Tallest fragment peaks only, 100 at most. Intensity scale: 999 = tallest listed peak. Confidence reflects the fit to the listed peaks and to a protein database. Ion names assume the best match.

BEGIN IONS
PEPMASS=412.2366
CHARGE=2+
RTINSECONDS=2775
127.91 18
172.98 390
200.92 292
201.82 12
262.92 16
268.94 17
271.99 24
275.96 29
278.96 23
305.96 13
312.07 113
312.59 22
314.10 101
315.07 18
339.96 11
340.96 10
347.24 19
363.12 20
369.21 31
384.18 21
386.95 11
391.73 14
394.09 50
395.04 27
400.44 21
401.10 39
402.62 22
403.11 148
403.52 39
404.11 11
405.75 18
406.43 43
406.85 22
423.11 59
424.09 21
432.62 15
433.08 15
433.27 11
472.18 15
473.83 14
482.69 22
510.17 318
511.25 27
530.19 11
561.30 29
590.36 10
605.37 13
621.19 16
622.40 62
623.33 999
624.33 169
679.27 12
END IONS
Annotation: 275.96 -> y2, 423.11 -> y3, 510.17 -> y4, 623.33 -> y5, 312.07 -> y5²⁺, 200.92 -> b2, 314.10 -> b3, 401.10 -> b4, 172.98 -> a2, 403.11 -> precursor-H2O²⁺, 424.09 -> y3 isotope, 511.25 -> y4 isotope, 624.33 -> y5 isotope
First choice: SIISFTR (99%)
Modified residues: none; Formula: C37H62N10O11; Monoisotopic mass: 822.4600 Da; Backbone bonds with an ion: 4 of 6; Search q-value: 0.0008

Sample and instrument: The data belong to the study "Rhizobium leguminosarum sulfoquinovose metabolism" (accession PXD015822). The sample originates from Rhizobium cf. leguminosarum. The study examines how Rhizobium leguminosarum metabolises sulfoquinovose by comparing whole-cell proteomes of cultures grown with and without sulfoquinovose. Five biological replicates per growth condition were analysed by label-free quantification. Sample details: material: whole cell lysate; treatment: sulfoquinovose. Protein digestion was performed with trypsin. The instrument in this experiment was LTQ Orbitrap Elite; ions were fragmented by CID. Low-resolution MS/MS; allow 0.5 m/z on fragment masses.